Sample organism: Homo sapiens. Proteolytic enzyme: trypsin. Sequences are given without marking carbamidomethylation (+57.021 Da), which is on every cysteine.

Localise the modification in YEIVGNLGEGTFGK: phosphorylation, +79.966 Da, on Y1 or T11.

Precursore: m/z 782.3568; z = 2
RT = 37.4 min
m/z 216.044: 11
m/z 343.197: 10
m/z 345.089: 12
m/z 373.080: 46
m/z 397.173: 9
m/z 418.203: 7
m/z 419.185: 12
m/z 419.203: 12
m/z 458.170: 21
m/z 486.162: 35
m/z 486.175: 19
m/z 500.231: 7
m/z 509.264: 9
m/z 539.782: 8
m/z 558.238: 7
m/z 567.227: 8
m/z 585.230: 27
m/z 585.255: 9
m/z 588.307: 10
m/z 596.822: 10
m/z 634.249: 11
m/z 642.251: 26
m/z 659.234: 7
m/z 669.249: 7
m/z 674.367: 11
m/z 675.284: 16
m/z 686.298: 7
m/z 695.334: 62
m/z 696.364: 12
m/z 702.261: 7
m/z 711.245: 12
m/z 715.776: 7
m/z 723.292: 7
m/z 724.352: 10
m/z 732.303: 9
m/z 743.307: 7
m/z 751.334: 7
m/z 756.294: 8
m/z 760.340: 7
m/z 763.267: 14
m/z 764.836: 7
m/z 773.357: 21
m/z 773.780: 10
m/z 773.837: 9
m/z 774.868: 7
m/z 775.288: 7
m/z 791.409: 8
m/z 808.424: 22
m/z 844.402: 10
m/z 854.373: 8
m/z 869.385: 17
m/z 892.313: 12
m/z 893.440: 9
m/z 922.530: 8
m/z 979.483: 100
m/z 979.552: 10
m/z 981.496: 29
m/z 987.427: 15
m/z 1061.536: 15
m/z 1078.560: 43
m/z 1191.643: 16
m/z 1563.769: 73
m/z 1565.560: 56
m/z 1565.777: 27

It is on Y1, making the peptide Y[Phospho]EIVGNLGEGTFGK. Ion(s) b2 at 373.080, y7 at 695.334 and y10 at 979.483: match for Y1, no match for T11.

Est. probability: 99%
Marked peaks: {"979.48": "y10", "695.33": "y7", "373.08": "b2", "1078.56": "y11", "486.16": "b3", "585.23": "b4", "642.25": "b5", "808.42": "y8", "773.36": "precursor-18^2+", "458.17": "a3", "869.39": "b7", "1191.64": "y12", "1061.54": "y11-17", "345.09": "a2", "216.04": "a1", "509.26": "y5", "773.84": "precursor-17^2+", "539.78": "y11^2+", "756.29": "b6", "567.23": "b4-18"}